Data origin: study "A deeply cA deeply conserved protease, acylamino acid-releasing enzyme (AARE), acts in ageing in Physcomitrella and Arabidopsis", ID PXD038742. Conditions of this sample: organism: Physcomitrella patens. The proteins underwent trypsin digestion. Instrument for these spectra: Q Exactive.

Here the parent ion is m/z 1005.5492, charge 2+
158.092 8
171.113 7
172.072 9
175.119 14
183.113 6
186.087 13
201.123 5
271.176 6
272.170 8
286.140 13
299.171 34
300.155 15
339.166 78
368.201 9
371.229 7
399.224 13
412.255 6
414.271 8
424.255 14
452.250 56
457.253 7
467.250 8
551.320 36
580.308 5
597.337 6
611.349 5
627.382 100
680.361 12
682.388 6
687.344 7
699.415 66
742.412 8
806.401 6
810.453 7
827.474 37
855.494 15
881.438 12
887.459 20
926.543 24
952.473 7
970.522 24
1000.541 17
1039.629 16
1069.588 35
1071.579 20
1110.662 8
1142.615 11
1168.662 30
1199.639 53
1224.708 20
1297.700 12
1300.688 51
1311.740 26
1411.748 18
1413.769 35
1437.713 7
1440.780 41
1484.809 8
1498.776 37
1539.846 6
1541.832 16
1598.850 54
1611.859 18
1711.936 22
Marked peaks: 175.119 y1, 272.170 y2, 457.253 y4, 687.344 y6, 887.459 y8, 1000.541 y9, 1071.579 y10, 1142.615 y11, 1199.639 y12, 1300.688 y13, 1413.769 y14, 1484.809 y15, 1541.832 y16, 1598.850 y17, 1711.936 y18, 186.087 b2, 299.171 b3, 412.255 b4, 597.337 b7, 452.250 b5-NH3, 580.308 b7-NH3, 158.092 a2, 271.176 a3
Best hit: NALLGGALTGAALSLTEANPR (99%)
Modifications: none; Calculated monoisotopic mass: 2009.0906 Da; Matched intensity: 37%; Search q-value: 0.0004; From protein: Uncharacterized protein (LOC112280612, A9T2Y3)